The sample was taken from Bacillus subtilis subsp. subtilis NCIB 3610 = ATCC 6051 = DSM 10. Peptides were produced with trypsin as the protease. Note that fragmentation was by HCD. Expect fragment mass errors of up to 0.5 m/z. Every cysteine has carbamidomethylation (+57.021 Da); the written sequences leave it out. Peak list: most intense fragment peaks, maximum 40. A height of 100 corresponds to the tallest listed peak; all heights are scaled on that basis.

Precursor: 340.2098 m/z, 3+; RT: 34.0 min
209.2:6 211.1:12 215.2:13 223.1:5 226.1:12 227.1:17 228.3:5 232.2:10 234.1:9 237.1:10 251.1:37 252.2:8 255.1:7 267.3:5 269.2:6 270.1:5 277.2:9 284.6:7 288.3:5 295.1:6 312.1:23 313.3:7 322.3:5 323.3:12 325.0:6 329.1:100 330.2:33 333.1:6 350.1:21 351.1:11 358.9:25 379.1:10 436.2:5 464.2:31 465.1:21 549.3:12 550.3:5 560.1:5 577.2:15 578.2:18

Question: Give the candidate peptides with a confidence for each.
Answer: LHVNILPGR 99%

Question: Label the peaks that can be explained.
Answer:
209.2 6 unassigned
211.1 12 unassigned
215.2 13 unassigned
223.1 5 a2
226.1 12 unassigned
227.1 17 unassigned
228.3 5 unassigned
232.2 10 y2
234.1 9 unassigned
237.1 10 unassigned
251.1 37 b2
252.2 8 unassigned
255.1 7 unassigned
267.3 5 unassigned
269.2 6 unassigned
270.1 5 unassigned
277.2 9 unassigned
284.6 7 unassigned
288.3 5 unassigned
295.1 6 unassigned
312.1 23 y3-NH3
313.3 7 unassigned
322.3 5 unassigned
323.3 12 unassigned
325.0 6 unassigned
329.1 100 y3
330.2 33 unassigned
333.1 6 unassigned
350.1 21 b3
351.1 11 unassigned
358.9 25 unassigned
379.1 10 unassigned
436.2 5 unassigned
464.2 31 b4
465.1 21 unassigned
549.3 12 unassigned
550.3 5 unassigned
560.1 5 unassigned
577.2 15 b5
578.2 18 unassigned

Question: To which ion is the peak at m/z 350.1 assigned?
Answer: It is b3 at m/z 350.1: the first 3 residues (LHV), charge 1+.

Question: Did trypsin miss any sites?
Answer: Zero missed sites.

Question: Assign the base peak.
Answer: The peak at m/z 329.1 is assigned to y3, which represents the last 3 residues (PGR), charge 1+.

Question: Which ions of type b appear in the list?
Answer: b2, b3, b4 and b5.